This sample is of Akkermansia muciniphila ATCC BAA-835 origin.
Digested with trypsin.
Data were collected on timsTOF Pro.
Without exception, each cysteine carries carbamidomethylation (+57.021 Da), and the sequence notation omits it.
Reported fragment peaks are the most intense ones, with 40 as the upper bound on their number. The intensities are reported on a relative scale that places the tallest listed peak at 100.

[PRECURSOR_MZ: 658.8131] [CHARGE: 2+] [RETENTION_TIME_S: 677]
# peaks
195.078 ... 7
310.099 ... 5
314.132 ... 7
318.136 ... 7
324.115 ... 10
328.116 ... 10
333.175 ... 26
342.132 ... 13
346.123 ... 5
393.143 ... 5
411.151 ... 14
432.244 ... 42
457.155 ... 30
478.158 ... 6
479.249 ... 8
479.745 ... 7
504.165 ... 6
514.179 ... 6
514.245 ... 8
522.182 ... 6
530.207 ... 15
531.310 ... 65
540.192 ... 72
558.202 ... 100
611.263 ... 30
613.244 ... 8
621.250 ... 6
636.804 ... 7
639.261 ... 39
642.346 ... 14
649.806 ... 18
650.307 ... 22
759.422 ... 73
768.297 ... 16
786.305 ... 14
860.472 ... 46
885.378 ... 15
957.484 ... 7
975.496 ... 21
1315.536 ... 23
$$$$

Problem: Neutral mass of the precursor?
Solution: Using (m/z − 1.00728) × 2, the mass is 1315.612 Da.

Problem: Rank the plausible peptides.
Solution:
#1 (pyro)-QTEDTVEVVDAK (99%)

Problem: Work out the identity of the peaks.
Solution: 195.078 = b2-18, 314.132 = a3, 324.115 = b3-18, 333.175 = y3, 342.132 = b3, 346.123 = internal TED, 432.244 = y4, 457.155 = b4, 479.249 = y9-18^2, 479.745 = y9-17^2, 530.207 = a5, 531.310 = y5, 540.192 = b5-18, 558.202 = b5, 639.261 = b6-18, 642.346 = y6-18, 649.806 = prec-18^2, 650.307 = prec-18^2 iso1, 759.422 = y7, 768.297 = b7-18, 786.305 = b7, 860.472 = y8, 885.378 = b8, 957.484 = y9-18, 975.496 = y9

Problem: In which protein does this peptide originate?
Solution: Outer membrane autotransporter barrel domain protein (Amuc_0687, B2UPY9), residues 747 to 758.

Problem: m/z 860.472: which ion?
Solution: m/z 860.472: y8, the last 8 residues (TVEVVDAK), charge 1+.

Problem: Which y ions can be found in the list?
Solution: y3, y4, y5, y7, y8 and y9.